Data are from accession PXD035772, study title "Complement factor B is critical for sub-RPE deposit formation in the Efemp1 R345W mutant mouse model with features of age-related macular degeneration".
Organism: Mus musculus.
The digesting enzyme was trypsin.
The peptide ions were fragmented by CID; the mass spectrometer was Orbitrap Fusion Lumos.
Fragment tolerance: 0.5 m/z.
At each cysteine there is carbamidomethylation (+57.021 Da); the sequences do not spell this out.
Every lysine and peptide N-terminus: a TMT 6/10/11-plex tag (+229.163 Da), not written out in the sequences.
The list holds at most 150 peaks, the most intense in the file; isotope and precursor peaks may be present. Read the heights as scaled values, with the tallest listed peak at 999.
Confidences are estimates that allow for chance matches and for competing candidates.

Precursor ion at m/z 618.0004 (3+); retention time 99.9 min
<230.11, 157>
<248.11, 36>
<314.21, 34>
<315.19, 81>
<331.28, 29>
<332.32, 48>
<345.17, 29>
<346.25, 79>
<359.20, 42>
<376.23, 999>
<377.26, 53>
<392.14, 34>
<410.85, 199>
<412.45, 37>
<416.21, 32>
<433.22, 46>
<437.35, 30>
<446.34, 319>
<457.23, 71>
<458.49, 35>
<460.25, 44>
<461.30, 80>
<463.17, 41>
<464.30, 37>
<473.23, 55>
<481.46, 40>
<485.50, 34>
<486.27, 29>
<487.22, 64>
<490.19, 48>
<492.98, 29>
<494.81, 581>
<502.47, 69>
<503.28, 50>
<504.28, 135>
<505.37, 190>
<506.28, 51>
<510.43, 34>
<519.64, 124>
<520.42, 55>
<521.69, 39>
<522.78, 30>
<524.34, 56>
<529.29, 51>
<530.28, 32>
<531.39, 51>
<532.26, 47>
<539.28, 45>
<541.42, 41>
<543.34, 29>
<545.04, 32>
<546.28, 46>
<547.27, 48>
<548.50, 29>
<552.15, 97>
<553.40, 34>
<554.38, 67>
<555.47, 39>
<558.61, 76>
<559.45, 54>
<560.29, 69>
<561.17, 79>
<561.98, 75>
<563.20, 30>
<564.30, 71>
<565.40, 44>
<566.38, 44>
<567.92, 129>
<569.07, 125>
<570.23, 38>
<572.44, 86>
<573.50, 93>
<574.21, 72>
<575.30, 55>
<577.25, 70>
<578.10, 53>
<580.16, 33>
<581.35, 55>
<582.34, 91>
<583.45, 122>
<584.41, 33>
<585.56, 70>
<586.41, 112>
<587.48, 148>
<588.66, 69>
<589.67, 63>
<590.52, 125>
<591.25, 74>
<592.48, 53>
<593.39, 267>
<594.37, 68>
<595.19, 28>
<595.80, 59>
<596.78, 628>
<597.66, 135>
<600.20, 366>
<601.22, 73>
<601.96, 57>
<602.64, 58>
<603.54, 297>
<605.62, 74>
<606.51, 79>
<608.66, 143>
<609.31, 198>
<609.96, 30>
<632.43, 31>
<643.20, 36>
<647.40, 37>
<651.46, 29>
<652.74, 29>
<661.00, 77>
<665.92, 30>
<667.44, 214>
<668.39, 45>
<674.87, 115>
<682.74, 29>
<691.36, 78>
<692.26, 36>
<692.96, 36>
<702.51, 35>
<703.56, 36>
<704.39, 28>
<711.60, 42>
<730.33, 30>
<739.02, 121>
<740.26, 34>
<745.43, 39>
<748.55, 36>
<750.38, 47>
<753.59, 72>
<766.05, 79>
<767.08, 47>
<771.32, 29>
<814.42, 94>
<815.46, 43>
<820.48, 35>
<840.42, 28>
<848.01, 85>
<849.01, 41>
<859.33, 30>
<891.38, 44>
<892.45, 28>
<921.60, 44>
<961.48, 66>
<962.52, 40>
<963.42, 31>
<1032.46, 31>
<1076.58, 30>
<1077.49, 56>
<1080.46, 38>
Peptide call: NIPHEAFM[Oxidation]YQK, 99%
Formula: C79[13C]8H132N18[15N]2O22S | Calculated monoisotopic mass: 1850.9755 Da | Precursor mass error: +2.1 ppm | Explained intensity: 27% | Bond coverage: 9 of 10 | Protein: 4'-phosphopantetheine phosphatase (Pank4, Q80YV4) | Residues: 161-171 | Organism: Mus musculus
Fragment ions: 376.23 is y1, 377.26 is y1 isotope, 410.85 is b5 2+, 446.34 is b6 2+, 457.23 is b2, 504.28 is y2, 519.64 is b7 2+, 554.38 is b3, 572.44 is y7-H2O 2+, 593.39 is b8 2+, 667.44 is y3, 668.39 is y3 isotope, 674.87 is b9 2+, 691.36 is b4, 692.26 is b4 isotope, 739.02 is b10 2+, 814.42 is y4, 815.46 is y4 isotope, 820.48 is b5, 891.38 is b6, 892.45 is b6 isotope, 961.48 is y5, 962.52 is y5 isotope, 1032.46 is y6